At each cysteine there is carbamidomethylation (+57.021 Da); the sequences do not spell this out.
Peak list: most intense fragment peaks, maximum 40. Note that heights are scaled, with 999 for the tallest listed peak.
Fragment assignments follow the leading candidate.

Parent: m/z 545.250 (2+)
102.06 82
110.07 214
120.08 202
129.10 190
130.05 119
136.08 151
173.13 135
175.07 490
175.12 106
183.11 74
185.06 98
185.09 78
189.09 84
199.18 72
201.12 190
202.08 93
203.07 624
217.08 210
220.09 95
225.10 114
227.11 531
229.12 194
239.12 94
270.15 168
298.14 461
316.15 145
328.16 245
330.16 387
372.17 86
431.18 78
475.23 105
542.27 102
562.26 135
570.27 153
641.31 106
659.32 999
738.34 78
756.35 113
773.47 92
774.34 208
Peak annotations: 227.11 = y2 | 328.16 = y3 | 475.23 = y4 | 562.26 = y5 | 659.32 = y6 | 330.16 = y6^2 | 774.34 = y7 | 203.07 = b2 | 316.15 = b3 | 431.18 = b4 | 641.31 = y6-H2O | 185.06 = b2-H2O | 298.14 = b3-H2O | 175.07 = a2 | 173.13 = internal-SL-CO | 183.11 = internal-SL-H2O | 185.09 = internal-PS | 201.12 = internal-SL | 229.12 = internal-LD | 239.12 = internal-TH | 570.27 = internal-PSFTH | 110.07 = imm(H) | 120.08 = imm(F)
Rank 1: DSLDPSFTHA, probability 0.99
Modifications: none
Monoisotopic mass: 1088.4775 Da
Matched intensity: 75%
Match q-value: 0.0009
Measured neutral mass: 1088.485 Da
Peptide ends: one end was not made by the enzyme

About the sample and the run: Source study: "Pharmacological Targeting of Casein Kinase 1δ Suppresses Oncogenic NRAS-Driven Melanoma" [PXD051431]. Source organism: Homo sapiens. Sample details: strain: SK-MEL-103; material: cells; treatment: bait: empty vector (FLAG-S); extract: tandem affinity purification (anti-FLAG then S-protein). The protein sample was treated with trypsin for digestion. For these measurements the instrument was Q Exactive and fragmentation was done by HCD.